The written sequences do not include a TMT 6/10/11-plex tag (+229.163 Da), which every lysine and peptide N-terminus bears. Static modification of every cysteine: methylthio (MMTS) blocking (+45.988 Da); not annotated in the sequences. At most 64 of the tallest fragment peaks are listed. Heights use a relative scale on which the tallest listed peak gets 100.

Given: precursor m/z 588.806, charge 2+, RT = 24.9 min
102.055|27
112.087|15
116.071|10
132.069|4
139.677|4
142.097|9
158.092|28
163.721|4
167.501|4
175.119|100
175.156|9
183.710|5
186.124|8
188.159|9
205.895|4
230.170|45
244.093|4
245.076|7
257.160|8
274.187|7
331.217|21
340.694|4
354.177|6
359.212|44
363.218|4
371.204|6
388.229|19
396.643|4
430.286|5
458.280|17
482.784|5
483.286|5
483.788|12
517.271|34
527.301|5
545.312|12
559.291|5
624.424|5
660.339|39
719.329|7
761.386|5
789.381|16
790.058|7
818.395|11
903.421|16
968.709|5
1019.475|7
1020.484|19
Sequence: EVSDENVR - very high, 99%
Formula: C45[13C]4H82N13[15N]O19
Intensity explained: 76%
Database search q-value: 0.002
Protein: Myosin-binding protein C, cardiac-type (MYBPC3, A0A5F9D9Z5)
Residues whose order the peaks leave open: none
Matched peaks:
175.119: y1
230.170: cleaved tag
359.212: b1
660.339: b4
517.271: y4
158.092: y1-NH3
102.055: Imm-E
331.217: a1
388.229: y3
458.280: b2
789.381: b5
903.421: b6
112.087: Imm-R-NH3
545.312: b3
818.395: y7
257.160: y2-NH3
274.187: y2
245.076: int DE
719.329: y6
371.204: y3-NH3
430.286: a2
761.386: a5
527.301: b3-H2O
244.093: int EN

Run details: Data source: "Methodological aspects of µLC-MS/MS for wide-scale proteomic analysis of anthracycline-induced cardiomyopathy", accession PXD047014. Derived from Oryctolagus cuniculus. The study tests whether microflow LC-MS/MS can replace nanoflow LC-MS/MS for deep TMT-based proteomics, applied to rabbit left ventricular myocardium from severe daunorubicin-induced cardiomyopathy. Three daunorubicin-treated and three saline control rabbits were TMT-labelled, pooled, and analysed after 1D or 2D (high-pH fractionation) separation. Recorded for this sample: strain: New Zealand White; material: left ventricular myocardium; tmt channels: daunorubicin-treated and saline control, 3 animals each. The proteins had been digested by trypsin. Instrument: Q Exactive, HCD.